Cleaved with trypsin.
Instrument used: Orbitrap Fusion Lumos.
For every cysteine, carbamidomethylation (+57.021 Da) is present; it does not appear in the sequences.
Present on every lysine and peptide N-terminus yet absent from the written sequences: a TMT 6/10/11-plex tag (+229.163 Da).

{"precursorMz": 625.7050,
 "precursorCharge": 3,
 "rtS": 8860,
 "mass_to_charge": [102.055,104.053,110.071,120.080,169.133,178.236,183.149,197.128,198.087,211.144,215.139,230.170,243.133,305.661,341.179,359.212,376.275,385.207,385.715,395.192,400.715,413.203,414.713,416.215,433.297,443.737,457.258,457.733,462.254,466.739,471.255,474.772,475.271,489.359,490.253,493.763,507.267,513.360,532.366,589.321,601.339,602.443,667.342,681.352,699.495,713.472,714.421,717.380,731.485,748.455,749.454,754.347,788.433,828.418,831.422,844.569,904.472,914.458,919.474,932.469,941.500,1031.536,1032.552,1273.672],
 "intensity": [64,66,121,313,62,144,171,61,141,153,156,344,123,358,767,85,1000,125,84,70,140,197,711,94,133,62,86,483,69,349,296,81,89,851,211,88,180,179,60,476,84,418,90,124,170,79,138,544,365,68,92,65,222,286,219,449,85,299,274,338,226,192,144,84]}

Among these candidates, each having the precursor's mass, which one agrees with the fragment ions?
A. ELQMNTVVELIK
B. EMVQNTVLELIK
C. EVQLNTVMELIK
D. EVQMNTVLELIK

B, that is, EMVQNTVLELIK. Matching b and y ions: 6 for A, 13 for B, 6 for C and 11 for D.

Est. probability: 99%
Peak assignments: immonium E (102.055); immonium M (104.053); internal LE-CO (215.139); whole tag (230.170); internal LE (243.133); b1 (359.212); y1 (376.275); a2 (462.254); y2 (489.359); b2 (490.253); b3 (589.321); y3 (602.443); y4-H2O (713.472); b4 (717.380); y4 (731.485); b5 (831.422); y5 (844.569); a6 (904.472); b6-H2O (914.458); b6 (932.469); b7 (1031.536); b9 (1273.672)